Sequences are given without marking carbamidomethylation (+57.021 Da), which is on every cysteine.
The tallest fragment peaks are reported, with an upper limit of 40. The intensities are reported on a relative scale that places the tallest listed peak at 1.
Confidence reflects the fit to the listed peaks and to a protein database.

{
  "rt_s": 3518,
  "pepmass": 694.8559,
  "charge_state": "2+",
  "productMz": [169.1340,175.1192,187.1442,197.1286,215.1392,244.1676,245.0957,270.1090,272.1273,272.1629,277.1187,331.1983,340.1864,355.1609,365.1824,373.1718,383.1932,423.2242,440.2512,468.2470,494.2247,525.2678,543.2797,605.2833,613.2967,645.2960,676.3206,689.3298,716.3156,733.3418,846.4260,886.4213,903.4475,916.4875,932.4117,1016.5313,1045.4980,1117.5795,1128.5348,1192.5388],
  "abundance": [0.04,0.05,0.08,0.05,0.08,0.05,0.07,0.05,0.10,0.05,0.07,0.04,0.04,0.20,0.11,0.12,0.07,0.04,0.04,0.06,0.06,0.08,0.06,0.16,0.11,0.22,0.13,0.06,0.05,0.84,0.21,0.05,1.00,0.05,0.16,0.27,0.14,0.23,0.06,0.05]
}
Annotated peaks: 175.12: y1, 605.28: y5, 676.32: y6, 733.34: y7, 846.43: y8, 903.45: y9, 1016.53: y10, 1117.58: y11, 272.13: b3, 373.17: b4, 543.28: b6, 716.32: y7-NH3, 886.42: y9-NH3, 355.16: b4-H2O, 468.25: b5-H2O, 525.27: b6-H2O, 187.14: internal TL-CO, 215.14: internal TL, 272.16: internal TLG
Potential peptides:
  DGVTLGIGAGQMNR [90%]
Modifications: none | Explained intensity: 71% | Bonds covered: 8 of 13 | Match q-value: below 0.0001 | Precursor neutral mass: 1387.697 Da | Order taken from the database: D1-V3, G10-N13
Probably mixed in: VPM(+15.99)LGADGWDSPK/2 at m/z 694.83, with 197.13: b2, 244.17: y2, 331.20: y3, 689.33: y6, 932.41: y9, 1045.50: y10, 1192.54: y11

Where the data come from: The specimen is from Moorella thermoacetica ATCC 39073. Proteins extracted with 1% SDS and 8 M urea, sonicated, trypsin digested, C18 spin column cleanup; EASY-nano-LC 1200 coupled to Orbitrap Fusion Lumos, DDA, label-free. Recorded for this sample: strain: ATCC 39073. The proteins were cleaved with trypsin. The peptide ions were fragmented by HCD; the mass spectrometer was Orbitrap Fusion Lumos.